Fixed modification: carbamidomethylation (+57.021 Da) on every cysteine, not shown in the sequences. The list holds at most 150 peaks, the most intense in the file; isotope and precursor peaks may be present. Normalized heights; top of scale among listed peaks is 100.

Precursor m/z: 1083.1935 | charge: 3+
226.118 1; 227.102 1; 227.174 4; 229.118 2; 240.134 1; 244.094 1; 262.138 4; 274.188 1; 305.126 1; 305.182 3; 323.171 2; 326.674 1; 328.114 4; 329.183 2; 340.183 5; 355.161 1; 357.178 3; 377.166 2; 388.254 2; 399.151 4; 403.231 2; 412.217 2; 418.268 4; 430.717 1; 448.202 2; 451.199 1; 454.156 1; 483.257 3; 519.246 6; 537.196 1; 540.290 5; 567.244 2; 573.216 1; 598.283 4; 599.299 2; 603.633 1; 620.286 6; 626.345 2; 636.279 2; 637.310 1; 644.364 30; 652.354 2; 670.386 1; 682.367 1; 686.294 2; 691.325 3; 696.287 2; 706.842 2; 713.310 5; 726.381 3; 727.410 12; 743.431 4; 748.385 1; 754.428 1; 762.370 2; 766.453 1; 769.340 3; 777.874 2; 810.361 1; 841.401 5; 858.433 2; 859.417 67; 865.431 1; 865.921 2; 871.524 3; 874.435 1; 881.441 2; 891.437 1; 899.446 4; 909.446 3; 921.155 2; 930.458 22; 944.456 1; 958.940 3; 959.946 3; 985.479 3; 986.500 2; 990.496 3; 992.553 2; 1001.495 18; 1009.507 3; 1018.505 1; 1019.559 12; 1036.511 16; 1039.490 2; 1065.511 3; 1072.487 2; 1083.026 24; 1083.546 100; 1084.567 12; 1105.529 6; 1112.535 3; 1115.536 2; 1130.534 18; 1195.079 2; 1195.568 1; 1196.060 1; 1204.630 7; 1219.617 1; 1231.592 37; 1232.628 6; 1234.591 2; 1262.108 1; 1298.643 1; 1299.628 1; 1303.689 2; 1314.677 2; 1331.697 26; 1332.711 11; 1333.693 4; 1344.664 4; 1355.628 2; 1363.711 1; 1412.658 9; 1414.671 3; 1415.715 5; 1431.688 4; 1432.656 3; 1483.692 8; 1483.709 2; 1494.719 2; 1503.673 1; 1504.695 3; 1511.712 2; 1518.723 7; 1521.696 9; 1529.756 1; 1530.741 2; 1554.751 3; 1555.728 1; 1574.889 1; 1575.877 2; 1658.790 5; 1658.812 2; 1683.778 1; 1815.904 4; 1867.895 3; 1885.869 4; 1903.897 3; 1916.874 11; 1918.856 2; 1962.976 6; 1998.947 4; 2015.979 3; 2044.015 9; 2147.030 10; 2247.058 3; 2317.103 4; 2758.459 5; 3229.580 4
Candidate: ILDGAEGKDHPVVPDDASSLTEAAPAATAADDK [0.99]
Chemical formula: C137H219N37O54
Error: +1.8 ppm
Intensity explained: 45%
Cleavages seen: 22 of 32
Protein: Preprotein translocase subunit YajC (SRIMR7_34230, A0ABY3ZA70)
Protein positions: 90-122
Species: Streptomyces rimosus
Stretches of unproven order: D3-E6, G7-D9, P11-V12, P14-D16, D32-K33
Peak assignments: b2 (227.174), internal LD (229.118), internal AAP (240.134), internal DGA (244.094), y2 (262.138), internal PDD (328.114), internal LDGA (357.178), y3 (377.166), internal PDDA (399.151), internal PAATA (412.217), y4 (448.202), internal PAATAA (483.257), y5 (519.246), internal PDDASS (573.216), b6 (599.299), y6 (620.286), y7 (691.325), y8 (762.370), y9-H2O (841.401), y9 (859.417), b17 2+ (865.431), b9-H2O (881.441), b9 (899.446), y10 (930.458), y20 2+ (958.940), y11 (1001.495), b10-H2O (1018.505), b10 (1036.511), y12-H2O (1112.535), b11-H2O (1115.536), y12 (1130.534), b24 2+ (1195.079), a12 (1204.630), y13 (1231.592), b12 (1232.628), b25-H2O 2+ (1234.591), b13-NH3 (1314.677), b13 (1331.697), b13 iso1 (1332.711), y14 (1344.664), y15-NH3 (1414.671), y15 (1431.688), y16 (1518.723), b16 (1658.790), b19-H2O (1885.869), b19 (1903.897), y20 (1916.874), b20-H2O (1998.947), b22 (2247.058)

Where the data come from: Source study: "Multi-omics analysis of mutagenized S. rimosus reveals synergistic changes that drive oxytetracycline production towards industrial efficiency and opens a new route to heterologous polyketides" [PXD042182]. Source species: Streptomyces rimosus subsp. rimosus. Enzyme: trypsin. What were the spectra measured on? Q Exactive HF. Note that fragments of known charge are reported as if singly charged.